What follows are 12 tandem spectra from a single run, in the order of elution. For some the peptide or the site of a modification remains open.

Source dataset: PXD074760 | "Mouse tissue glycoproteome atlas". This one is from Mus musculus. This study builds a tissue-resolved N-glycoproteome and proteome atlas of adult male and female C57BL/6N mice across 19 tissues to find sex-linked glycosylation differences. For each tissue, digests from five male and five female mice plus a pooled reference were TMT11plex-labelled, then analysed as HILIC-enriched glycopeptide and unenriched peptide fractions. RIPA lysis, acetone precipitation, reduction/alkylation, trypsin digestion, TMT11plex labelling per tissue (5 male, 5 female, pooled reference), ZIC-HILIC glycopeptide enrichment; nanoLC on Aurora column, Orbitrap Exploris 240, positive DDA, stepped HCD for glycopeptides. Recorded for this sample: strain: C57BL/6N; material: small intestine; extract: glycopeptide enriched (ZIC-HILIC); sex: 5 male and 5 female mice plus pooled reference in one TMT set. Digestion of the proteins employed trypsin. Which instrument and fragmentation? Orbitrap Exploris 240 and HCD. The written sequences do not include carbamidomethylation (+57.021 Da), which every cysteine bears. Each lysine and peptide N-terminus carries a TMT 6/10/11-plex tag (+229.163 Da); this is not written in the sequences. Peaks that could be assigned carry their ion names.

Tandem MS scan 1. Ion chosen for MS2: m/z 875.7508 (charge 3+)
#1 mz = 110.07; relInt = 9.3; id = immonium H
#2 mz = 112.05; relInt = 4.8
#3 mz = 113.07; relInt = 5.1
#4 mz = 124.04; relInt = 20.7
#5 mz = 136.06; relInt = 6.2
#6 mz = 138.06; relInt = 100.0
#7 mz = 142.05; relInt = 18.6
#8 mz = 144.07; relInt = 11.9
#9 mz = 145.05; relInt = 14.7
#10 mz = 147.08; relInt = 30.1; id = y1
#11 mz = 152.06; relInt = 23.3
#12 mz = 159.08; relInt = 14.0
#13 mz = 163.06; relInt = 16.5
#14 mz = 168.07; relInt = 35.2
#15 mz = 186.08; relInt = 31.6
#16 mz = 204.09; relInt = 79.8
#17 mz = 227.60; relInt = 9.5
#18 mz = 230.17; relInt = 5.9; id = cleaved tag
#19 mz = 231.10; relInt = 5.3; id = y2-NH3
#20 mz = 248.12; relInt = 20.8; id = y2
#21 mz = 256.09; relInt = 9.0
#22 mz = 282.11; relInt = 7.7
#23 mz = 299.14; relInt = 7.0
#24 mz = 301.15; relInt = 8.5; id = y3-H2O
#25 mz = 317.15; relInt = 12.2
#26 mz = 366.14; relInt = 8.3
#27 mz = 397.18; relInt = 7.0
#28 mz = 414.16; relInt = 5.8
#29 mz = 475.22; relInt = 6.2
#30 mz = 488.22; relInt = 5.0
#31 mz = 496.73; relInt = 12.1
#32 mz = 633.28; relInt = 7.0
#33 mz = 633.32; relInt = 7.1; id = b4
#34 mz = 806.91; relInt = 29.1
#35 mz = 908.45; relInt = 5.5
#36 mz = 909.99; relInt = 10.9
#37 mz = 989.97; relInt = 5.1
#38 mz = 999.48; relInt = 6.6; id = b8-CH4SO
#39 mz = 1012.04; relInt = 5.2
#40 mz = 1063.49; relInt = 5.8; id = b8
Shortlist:
1. AM[Oxidation]ANCQAAQGQYVHTGSSGAAATQ (60%)

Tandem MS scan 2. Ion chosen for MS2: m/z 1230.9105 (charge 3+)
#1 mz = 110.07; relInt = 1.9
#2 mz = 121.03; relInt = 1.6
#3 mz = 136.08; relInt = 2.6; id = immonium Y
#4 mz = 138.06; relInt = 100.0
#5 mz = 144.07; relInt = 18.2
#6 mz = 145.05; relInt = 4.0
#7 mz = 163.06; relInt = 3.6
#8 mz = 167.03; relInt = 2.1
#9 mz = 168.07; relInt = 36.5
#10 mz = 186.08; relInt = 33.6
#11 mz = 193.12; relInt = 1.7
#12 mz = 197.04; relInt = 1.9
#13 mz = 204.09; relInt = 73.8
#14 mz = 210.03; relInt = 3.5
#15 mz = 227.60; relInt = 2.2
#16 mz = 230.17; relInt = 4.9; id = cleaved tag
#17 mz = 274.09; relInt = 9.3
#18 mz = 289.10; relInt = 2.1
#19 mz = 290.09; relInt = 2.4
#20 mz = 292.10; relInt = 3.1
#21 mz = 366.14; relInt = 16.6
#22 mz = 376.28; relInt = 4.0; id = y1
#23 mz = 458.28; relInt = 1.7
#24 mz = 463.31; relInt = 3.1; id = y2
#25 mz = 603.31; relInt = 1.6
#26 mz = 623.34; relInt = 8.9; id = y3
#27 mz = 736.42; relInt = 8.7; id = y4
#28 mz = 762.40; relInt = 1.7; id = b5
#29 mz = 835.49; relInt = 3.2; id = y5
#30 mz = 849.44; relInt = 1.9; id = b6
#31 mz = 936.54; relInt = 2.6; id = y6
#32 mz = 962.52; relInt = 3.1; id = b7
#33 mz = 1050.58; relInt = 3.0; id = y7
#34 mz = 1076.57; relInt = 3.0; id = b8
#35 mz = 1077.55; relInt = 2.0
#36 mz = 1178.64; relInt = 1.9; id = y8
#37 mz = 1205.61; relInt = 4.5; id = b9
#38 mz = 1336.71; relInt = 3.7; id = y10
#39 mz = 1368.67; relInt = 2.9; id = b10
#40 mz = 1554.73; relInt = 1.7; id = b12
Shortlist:
1. LATSCSLNEYGECQCTSYGTQNTVICSK isolated at M+1 (90%)
2. LATSCSLNEYGECQ[Deamidated]CTSYGTQNTVICSK (10%)
Theoretical neutral mass: 3688.6883 Da | Intensity explained: 17% | Order not shown by the fragments: L1-C5, G11-E12, C13-Y18, G19-T20

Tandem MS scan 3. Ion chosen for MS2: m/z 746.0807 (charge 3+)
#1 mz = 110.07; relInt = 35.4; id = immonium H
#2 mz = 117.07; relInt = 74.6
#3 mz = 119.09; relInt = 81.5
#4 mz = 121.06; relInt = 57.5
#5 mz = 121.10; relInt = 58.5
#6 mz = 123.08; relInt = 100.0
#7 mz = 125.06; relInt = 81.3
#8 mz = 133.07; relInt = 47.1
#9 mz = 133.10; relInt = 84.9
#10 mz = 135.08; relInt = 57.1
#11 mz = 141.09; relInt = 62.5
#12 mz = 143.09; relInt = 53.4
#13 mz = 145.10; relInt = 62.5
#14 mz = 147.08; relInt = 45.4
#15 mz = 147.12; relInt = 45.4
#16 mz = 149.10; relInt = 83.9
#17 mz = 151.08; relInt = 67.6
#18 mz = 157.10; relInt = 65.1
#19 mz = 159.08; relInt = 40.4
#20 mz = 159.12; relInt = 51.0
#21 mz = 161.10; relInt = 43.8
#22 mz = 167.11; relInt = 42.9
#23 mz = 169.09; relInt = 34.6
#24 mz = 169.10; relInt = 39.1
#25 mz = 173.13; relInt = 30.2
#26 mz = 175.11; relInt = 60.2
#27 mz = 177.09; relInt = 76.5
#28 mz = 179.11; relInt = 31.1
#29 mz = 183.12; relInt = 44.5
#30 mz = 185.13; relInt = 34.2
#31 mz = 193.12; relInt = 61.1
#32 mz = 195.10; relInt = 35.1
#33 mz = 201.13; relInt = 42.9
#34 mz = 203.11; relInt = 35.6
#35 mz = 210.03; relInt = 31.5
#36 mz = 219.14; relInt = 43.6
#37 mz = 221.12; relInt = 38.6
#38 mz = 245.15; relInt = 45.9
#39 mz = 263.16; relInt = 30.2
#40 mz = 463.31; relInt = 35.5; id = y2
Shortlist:
1. FTCN[Deamidated]QTTDVIIIHSK (15%)
2. FTCNQTTDVIIIHSK isolated at M+1 (10%)
3. FTCNQ[Deamidated]TTDVIIIHSK (10%)

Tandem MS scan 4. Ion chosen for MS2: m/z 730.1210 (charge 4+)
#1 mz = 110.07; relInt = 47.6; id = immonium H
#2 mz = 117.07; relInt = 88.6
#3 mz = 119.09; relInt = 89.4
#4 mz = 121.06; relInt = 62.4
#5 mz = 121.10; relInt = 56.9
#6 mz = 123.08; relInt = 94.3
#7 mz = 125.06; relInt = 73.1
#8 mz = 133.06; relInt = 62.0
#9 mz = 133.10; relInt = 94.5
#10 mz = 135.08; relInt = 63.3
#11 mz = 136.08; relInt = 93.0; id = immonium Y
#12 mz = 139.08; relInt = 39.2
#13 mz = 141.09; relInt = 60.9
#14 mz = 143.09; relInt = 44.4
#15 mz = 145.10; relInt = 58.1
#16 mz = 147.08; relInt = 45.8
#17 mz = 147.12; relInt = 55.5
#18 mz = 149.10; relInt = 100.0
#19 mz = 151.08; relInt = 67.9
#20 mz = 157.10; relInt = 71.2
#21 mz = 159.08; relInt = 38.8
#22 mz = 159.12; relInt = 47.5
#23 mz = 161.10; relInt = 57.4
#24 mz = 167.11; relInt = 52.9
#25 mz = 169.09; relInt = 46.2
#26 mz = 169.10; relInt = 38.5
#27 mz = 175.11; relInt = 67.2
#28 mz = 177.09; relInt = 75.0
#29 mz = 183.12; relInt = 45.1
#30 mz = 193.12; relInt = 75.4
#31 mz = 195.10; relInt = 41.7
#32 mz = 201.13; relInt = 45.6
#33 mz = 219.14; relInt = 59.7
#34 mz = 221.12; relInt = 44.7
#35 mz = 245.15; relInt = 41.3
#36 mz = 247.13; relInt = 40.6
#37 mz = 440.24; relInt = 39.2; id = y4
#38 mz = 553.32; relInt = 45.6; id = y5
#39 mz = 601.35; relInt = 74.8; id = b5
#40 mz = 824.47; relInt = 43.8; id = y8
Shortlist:
1. AVSGGYSCVTMGGDHSLAIGTIIGHAR isolated at M+1 (60%)

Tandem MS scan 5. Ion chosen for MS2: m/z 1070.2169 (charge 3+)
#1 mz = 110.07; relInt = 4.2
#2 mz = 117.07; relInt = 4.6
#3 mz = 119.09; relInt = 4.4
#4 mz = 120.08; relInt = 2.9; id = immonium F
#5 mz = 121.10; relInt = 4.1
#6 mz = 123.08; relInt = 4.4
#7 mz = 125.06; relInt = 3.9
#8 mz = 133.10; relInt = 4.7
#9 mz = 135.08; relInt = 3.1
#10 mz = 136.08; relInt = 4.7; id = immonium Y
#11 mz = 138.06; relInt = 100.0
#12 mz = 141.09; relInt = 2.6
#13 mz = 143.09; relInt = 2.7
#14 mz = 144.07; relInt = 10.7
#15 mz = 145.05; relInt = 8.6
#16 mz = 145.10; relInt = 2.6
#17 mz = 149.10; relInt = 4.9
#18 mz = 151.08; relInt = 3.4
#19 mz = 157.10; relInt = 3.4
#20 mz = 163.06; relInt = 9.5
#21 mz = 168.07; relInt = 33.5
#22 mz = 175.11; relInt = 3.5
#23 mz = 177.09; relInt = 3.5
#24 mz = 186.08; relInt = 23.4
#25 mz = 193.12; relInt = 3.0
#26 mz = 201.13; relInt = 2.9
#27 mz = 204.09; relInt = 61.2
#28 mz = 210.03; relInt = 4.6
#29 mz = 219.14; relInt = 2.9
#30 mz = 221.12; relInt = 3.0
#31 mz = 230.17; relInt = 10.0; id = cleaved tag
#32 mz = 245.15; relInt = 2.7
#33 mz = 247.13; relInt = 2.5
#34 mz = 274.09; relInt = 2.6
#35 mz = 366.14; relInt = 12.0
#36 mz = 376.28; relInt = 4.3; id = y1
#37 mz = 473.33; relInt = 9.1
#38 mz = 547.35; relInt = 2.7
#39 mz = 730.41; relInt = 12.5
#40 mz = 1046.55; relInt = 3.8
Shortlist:
1. FTAVEDQYYCVDCYKNFVAK isolated at M+1 (55%)

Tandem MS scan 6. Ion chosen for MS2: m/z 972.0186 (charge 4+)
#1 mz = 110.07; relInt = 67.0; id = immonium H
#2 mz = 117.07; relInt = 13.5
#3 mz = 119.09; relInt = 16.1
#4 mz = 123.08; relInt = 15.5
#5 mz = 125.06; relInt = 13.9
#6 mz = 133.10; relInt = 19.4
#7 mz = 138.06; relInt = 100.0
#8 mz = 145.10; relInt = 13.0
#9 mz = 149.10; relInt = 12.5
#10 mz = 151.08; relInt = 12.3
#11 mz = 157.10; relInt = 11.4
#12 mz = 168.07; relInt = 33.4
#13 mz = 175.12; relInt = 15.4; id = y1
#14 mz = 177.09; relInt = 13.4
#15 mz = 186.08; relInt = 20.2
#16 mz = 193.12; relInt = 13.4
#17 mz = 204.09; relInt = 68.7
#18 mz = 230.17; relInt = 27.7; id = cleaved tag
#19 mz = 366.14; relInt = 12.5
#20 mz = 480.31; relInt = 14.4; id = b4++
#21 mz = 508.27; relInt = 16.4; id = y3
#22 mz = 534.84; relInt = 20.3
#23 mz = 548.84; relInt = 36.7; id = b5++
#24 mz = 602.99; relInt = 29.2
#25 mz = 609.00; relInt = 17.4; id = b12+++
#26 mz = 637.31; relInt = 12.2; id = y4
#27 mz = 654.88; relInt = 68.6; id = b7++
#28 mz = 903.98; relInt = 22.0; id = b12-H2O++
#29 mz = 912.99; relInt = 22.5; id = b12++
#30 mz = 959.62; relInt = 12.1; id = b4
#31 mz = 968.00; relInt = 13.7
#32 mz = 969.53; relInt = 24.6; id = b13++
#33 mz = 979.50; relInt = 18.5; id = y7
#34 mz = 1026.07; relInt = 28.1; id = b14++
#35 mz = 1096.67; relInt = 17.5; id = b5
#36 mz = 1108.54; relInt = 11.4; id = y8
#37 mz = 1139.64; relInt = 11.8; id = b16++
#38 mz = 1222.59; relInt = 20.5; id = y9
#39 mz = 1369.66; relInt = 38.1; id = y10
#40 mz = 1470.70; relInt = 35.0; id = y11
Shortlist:
1. CVIKHPN[Deamidated]GTQETILLNHTFNETQIEWFR (95%)
Theoretical neutral mass: 3884.0085 Da | Intensity explained: 54% | Order not shown by the fragments: C1-K4, P6-N7, G8-T12, L15-N16, T22-I24, W26-F27

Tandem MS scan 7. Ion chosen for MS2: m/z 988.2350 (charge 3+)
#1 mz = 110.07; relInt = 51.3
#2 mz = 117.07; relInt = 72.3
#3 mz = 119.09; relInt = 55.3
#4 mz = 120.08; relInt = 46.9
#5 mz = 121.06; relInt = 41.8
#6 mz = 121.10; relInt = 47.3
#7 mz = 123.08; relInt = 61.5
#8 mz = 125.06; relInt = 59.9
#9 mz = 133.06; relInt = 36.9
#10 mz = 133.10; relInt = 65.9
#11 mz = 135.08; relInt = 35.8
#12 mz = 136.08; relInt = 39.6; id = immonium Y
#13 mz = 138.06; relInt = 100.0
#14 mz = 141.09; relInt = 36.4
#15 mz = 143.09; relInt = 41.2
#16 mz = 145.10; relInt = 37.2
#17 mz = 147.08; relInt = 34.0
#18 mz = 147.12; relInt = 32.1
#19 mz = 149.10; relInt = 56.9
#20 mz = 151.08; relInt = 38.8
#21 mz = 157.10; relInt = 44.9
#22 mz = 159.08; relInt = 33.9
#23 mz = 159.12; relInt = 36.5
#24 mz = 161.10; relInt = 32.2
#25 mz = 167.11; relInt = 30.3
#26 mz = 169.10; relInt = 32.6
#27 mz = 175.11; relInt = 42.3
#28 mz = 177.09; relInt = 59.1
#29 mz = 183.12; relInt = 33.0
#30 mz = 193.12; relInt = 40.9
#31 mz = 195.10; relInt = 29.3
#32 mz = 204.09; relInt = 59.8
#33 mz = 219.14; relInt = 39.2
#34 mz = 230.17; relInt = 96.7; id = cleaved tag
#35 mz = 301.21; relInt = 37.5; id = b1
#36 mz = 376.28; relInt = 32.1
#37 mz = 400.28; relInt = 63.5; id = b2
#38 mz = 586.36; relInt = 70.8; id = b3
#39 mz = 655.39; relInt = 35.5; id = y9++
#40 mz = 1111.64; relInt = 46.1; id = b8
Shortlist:
1. AVWPTLVDINSLDSLTEAYKLR (60%)

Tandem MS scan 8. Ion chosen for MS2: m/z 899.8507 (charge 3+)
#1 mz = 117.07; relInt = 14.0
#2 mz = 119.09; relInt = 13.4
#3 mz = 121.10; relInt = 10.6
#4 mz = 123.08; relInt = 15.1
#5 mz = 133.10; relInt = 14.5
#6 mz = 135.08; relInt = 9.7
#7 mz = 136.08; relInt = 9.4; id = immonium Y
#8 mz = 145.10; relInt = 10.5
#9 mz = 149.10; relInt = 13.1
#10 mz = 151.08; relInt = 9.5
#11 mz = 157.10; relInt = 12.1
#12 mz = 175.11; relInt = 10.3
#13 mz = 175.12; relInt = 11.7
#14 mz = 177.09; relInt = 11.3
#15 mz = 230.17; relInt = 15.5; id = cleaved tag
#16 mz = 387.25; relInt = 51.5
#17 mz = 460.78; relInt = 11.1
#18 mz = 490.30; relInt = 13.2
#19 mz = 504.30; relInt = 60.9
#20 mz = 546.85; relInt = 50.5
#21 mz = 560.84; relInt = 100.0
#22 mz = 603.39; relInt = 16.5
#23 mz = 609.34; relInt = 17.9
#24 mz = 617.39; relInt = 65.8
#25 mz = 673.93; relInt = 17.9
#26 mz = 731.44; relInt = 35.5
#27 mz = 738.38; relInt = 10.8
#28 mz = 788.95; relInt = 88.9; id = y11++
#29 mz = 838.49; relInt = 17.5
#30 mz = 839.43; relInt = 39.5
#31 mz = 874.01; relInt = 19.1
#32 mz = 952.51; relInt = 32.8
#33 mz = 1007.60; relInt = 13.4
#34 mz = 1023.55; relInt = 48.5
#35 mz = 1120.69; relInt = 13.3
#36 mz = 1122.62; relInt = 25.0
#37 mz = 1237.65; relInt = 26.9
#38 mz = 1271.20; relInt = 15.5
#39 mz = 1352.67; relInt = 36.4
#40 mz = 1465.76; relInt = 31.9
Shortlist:
1. GSVVLAYSGGLDTSCILVWLK isolated at M+1 (60%)
2. QIVQNAILQAMRQVSQESLRR (15%)

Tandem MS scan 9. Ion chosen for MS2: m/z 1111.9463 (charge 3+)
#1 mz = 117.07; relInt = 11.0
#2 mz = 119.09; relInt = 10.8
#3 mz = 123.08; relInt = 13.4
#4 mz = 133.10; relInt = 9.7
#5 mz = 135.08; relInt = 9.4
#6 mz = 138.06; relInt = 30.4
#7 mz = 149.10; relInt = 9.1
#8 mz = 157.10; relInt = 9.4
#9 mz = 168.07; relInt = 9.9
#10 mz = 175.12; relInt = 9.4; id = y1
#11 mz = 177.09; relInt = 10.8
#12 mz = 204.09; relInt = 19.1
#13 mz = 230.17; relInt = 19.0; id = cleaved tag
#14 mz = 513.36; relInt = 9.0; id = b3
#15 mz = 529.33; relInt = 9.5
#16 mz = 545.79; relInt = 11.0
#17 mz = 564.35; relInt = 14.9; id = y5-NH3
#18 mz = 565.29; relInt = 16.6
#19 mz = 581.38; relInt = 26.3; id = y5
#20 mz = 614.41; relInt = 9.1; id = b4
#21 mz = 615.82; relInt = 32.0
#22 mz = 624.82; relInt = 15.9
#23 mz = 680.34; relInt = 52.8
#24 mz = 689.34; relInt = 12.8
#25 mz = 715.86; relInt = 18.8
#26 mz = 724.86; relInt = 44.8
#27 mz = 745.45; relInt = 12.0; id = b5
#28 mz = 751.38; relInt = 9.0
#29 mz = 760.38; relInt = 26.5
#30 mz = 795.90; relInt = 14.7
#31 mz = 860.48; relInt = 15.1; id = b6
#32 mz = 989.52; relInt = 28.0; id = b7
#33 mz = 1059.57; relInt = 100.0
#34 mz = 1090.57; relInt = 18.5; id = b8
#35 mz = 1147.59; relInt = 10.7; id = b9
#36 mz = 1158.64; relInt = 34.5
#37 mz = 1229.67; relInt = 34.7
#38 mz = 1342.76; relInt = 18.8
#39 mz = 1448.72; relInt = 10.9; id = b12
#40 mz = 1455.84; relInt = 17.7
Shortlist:
1. AVLTMDETGTEAAAATVLLAVPYSM[Oxidation]PPIVR isolated at M+1 (85%)
Theoretical neutral mass: 3331.7610 Da | Intensity explained: 23% | Order not shown by the fragments: A1-L3, T10-A12, A13-M25, P26-V29

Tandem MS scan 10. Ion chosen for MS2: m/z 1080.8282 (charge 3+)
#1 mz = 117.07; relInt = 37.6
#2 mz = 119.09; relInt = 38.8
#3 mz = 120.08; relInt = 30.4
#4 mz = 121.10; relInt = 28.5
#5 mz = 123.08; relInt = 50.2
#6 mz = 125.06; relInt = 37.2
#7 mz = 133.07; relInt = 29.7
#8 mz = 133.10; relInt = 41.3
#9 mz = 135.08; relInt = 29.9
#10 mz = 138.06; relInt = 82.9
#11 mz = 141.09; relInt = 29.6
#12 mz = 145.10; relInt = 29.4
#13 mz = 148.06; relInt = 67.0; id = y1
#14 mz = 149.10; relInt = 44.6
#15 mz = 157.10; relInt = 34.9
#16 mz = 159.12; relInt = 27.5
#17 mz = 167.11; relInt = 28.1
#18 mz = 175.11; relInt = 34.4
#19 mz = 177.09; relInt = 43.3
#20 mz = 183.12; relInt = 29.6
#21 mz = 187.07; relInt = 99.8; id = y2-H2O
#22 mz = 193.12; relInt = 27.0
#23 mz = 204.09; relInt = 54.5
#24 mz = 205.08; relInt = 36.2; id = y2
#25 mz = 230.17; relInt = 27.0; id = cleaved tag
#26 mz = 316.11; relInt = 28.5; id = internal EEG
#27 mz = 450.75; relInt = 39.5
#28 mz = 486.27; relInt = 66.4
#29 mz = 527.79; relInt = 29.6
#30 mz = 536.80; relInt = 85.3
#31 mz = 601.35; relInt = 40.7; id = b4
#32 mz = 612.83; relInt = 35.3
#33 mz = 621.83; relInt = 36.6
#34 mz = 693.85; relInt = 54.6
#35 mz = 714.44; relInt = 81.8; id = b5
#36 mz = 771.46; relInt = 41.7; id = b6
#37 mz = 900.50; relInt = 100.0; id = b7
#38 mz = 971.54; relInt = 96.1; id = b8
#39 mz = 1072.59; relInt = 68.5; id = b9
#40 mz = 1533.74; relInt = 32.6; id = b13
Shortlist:
1. AVNSLGEATCTAELIVETMEEGEGEEGGE (90%)
Theoretical neutral mass: 3239.4536 Da | Intensity explained: 39% | Order not shown by the fragments: A1-S4, C10-E13, L14-G27

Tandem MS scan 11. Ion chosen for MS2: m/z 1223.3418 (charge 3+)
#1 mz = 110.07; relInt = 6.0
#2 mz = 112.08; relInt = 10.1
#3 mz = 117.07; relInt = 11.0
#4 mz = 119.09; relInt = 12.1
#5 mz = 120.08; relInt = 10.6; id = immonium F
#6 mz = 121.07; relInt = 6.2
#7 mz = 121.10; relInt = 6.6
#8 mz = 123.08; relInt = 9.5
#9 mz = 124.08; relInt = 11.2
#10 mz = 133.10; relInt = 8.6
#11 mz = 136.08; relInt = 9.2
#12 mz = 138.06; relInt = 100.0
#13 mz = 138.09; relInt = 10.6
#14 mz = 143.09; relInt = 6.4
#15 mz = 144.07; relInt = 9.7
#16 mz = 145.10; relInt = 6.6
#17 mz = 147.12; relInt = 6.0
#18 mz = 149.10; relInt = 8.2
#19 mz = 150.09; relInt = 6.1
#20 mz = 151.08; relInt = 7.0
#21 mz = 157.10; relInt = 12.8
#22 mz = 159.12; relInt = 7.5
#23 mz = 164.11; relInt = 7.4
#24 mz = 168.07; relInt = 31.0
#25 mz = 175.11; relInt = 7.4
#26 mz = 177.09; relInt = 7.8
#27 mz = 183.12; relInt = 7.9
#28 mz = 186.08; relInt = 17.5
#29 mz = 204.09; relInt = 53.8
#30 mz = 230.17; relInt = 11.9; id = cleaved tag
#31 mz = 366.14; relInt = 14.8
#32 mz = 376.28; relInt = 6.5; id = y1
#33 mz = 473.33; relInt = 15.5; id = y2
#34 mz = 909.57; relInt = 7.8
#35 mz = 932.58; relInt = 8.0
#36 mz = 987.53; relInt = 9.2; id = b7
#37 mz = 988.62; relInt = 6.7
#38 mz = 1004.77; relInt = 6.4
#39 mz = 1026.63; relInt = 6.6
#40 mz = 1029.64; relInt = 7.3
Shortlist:
1. IEGLTDEFEELEFLSTINVGLTSISNLPK isolated at M+1 (50%)
2. FIFM[Oxidation]RVFFLLNITLLMANFIGPRCFWR (10%)
3. IEGLTDEFEELEFLSTIN[Deamidated]VGLTSISNLPK (5%)

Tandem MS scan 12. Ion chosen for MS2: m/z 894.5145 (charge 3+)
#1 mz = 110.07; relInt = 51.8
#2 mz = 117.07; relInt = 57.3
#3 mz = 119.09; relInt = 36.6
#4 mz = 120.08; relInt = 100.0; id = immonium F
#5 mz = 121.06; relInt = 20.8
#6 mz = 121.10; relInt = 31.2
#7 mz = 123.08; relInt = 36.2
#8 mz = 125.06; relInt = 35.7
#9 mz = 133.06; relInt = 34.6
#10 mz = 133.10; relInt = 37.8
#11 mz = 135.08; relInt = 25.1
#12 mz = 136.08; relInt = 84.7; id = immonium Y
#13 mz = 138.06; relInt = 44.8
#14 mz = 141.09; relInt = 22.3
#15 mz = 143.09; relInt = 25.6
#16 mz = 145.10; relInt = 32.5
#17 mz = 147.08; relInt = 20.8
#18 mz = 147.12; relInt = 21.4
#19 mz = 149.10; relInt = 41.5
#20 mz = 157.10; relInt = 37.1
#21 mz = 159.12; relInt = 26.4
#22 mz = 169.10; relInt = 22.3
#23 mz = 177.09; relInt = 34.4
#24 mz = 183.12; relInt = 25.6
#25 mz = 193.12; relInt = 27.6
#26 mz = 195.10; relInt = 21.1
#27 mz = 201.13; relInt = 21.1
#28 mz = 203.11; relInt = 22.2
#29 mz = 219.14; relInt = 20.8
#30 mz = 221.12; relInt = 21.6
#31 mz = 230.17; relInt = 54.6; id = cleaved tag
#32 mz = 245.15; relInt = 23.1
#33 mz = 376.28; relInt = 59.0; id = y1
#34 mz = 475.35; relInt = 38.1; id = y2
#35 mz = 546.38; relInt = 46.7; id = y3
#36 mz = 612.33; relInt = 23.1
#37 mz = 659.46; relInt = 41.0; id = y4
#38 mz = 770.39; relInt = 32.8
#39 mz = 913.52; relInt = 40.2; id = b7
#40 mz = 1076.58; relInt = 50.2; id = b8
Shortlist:
1. IIGIN[Deamidated]GDYFANMVVDAVLAVK (85%)
Theoretical neutral mass: 2680.4916 Da | Intensity explained: 35% | Order not shown by the fragments: I1-D7, F9-V17